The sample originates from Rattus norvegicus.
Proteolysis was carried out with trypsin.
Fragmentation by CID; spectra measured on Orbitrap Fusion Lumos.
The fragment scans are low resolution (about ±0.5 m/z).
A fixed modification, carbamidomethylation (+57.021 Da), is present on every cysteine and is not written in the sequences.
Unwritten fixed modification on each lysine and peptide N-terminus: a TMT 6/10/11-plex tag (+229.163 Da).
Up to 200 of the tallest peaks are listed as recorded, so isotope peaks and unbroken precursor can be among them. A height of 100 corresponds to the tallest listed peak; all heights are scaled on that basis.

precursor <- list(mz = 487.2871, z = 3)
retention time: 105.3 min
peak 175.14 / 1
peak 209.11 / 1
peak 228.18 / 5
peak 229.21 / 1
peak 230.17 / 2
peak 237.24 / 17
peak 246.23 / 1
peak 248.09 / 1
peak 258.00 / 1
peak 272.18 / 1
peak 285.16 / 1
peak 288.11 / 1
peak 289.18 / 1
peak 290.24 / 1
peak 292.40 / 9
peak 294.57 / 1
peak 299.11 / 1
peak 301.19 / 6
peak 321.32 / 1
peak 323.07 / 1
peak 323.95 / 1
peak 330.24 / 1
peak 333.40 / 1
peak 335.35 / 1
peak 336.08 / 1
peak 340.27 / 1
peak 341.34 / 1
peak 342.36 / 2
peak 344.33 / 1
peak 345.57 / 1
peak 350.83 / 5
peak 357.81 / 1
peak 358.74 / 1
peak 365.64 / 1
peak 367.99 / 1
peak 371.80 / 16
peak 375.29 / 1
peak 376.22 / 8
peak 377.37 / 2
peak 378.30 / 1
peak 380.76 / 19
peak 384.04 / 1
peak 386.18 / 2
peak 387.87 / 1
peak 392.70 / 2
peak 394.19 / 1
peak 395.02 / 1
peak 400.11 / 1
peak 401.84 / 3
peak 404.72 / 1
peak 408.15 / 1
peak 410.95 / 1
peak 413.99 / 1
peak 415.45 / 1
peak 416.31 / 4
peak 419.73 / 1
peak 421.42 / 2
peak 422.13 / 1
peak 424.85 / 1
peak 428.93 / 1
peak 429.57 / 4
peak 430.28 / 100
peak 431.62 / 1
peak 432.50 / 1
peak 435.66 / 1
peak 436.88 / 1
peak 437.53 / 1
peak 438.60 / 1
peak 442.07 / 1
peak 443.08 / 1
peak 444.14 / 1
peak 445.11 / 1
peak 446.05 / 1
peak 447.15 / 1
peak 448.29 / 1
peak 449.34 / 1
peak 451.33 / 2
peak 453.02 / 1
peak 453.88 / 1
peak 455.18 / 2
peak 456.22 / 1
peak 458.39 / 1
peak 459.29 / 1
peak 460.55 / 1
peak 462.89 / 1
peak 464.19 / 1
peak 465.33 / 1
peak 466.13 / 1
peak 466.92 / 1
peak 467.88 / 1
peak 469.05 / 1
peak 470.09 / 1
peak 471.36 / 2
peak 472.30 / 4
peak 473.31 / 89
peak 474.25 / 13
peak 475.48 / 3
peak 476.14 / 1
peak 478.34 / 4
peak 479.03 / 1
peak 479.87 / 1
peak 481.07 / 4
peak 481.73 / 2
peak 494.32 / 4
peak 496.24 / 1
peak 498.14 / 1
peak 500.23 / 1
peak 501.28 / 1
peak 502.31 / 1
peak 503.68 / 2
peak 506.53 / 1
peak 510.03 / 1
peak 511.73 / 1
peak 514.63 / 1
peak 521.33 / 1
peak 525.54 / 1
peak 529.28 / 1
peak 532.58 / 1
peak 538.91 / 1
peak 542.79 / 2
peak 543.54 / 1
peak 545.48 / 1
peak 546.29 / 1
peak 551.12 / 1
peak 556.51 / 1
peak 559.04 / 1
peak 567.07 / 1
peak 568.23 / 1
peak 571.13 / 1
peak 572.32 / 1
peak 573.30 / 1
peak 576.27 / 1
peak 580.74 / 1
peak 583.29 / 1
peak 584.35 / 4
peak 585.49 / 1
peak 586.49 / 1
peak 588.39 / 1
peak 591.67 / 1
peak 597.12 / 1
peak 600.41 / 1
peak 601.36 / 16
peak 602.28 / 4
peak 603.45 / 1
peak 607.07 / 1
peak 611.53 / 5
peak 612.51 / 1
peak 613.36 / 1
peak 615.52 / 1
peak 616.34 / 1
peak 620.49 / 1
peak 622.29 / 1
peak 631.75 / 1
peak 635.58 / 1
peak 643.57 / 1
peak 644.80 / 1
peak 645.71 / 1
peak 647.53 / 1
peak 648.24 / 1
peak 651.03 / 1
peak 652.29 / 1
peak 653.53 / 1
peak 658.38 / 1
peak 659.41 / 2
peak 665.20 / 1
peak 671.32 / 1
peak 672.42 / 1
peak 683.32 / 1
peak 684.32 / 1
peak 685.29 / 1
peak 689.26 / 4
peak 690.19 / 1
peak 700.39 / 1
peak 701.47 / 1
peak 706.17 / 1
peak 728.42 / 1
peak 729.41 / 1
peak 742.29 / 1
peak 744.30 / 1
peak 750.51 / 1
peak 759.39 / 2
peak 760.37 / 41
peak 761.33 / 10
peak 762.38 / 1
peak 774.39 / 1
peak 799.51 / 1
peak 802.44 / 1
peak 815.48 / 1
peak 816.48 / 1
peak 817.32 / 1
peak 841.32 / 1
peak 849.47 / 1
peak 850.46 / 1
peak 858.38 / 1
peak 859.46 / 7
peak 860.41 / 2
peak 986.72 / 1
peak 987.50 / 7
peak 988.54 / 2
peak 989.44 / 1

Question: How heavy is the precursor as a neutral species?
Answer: 1458.839 Da; that is (m/z − 1.00728) times 3.

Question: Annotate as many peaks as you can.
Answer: 376.22 y1, 473.31 y2, 237.24 y2^2, 601.36 y3, 301.19 y3^2, 350.83 y4^2, 689.26 b5, 760.37 b6, 380.76 b6^2, 859.46 b7, 987.50 b8, 494.32 b8^2, 371.80 b6-18^2, 377.37 y1 iso1, 474.25 y2 iso1, 690.19 b5 iso1, 761.33 b6 iso1, 860.41 b7 iso1, 988.54 b8 iso1

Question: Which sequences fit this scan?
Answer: SGDISAVQPK (prob. 0.99)

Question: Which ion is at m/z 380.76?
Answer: At m/z 380.76 the ion is b6^2, which denotes the first 6 residues (SGDISA), charge 2+.

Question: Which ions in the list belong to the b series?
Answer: b5, b6, b7 and b8.

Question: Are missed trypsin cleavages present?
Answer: Count: 0.

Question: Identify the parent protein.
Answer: O-phosphoseryl-tRNA(Sec) selenium transferase (Sepsecs, A6IJH3), residues 98 to 107.